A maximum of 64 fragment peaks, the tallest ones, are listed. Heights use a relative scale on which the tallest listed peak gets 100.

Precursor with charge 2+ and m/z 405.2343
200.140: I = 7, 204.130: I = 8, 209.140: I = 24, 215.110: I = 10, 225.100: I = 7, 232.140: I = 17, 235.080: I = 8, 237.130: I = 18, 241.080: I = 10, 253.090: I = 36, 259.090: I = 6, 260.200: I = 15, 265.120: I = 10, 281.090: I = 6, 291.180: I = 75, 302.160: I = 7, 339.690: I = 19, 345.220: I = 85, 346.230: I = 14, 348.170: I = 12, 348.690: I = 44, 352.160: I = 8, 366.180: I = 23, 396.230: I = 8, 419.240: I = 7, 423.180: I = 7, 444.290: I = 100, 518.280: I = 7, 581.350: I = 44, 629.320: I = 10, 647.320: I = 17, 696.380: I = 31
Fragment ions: y2-NH3+ 215.110; int. DH-CO 225.100; y2+ 232.140; int. DH 253.090; y5++ 291.180; y6-H2O++ 339.690; y3+ 345.220; b3-H2O+ 348.170; y6++ 348.690; int. DHV 352.160; b3+ 366.180; precursor-H2O++ 396.230; y4+ 444.290; y5+ 581.350; y6+ 696.380
Proposed peptide: IDHVIGR
Match confidence: 99%
Modifications: none
Mass error: -1.8 ppm
Explained intensity: 74%
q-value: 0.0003
Residues the ladder does not order: G6-R7

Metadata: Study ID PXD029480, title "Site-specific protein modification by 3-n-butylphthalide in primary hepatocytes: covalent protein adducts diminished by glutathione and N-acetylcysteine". Sample organism: Rattus norvegicus. Proteolysis was carried out with trypsin. Instrument used: Q Exactive HF-X.